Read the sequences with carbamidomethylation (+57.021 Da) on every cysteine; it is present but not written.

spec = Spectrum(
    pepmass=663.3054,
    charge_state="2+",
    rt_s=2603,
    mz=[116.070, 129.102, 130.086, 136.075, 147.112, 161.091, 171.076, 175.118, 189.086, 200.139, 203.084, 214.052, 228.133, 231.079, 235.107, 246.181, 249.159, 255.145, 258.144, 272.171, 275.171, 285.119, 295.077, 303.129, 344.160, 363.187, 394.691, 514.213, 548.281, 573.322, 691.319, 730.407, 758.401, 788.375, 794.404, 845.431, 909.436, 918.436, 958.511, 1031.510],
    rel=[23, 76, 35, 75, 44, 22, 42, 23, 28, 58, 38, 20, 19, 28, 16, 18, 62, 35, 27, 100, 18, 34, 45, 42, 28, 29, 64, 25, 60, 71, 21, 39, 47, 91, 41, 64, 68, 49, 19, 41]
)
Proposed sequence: M[+15.9949]M[+15.9949]LCGGAPLSEK [good, 90%]
PTMs: oxidation on M1 and oxidation on M2
Formula: C53H92N14O19S3
Monoisotopic mass: 1324.5825 Da
Source protein: long-chain-fatty-acid--CoA ligase (MEDL_7214, A0A8S3Q9C2)
Protein positions: 435-446
Taxon: Mytilus edulis
Measured neutral mass: 1324.596 Da
Order not shown by the fragments: G5-A7, P8-L9, S10-E11
What each peak is: 147.11: y1 +K; 363.19: y3 +SE; 573.32: y5 +PL; 758.40: y8 +GGA; 918.44: y9 +C; 1031.51: y10 +L; 295.08: b2 +M[+15.9949]M[+15.9949]; 129.10: y1-H2O; 130.09: y1-NH3; 258.14: y2-H2O; 231.08: b2-CH4SO; 344.16: b3-CH4SO

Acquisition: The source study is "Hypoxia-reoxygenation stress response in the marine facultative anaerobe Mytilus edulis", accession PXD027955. The sample was sourced from Mytilus edulis. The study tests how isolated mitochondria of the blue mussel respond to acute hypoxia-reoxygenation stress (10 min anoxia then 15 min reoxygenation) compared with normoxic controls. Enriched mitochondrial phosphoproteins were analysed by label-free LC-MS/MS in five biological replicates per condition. Conditions of this sample: material: digestive gland mitochondria; extract: phosphoprotein enrichment; treatment: normoxic control. Protein cleavage by trypsin. Instrument: Q Exactive.